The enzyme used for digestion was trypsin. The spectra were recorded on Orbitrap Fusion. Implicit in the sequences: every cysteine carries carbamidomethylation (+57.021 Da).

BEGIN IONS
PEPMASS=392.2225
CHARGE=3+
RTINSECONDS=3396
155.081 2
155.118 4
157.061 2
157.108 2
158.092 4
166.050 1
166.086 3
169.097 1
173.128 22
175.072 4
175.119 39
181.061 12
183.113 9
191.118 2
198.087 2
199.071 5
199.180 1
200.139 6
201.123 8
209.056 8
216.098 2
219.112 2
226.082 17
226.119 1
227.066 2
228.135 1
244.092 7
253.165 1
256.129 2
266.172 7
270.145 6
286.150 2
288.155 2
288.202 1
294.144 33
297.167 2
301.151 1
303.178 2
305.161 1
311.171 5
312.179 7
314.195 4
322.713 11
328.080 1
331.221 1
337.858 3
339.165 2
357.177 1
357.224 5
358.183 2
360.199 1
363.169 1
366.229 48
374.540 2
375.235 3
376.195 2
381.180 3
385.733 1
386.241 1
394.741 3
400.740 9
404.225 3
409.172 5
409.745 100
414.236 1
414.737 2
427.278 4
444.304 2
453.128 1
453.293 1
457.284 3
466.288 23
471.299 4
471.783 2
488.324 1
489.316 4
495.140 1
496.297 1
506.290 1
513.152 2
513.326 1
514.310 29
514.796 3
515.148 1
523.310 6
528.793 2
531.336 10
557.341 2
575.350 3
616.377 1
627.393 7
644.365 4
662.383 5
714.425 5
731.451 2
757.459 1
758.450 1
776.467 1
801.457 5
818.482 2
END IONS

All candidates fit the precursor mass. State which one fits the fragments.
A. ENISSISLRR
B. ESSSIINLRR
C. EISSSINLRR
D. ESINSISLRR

The answer is A. In terms of matched b and y ions, the counts are 14 for A, 4 for B, 5 for C and 9 for D.

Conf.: 0.99
Fragment assignments: y7^2 (409.75); y6^2 (366.23); y1 (175.12); y4-NH3 (514.31); y8^2 (466.29); internal IS-CO (173.13); b2-H2O (226.08); y5^2 (322.71); y4 (531.34); y7-H2O^2 (400.74); internal IS-H2O (183.11); internal IS (201.12); y4^2 (266.17); b2 (244.09); y5-NH3 (627.39); internal NI-CO (200.14); internal ISS-H2O (270.15); y9^2 (523.31); y6-H2O^2 (357.22); y7-NH3 (801.46); y6-NH3 (714.43); internal SS (175.07); y3-NH3 (427.28); y2-NH3 (314.20); y1-NH3 (158.09); y9-NH3^2 (514.80); y8-H2O^2 (457.28); internal SS-H2O (157.06); y7 (818.48); a2 (216.10); internal ISS (288.16); y1-H2O (157.11); y3 (444.30); b2-NH3 (227.07); y6 (731.45); b3-H2O (339.17); b3 (357.18); y2 (331.22); y4-H2O (513.33); internal NI (228.14)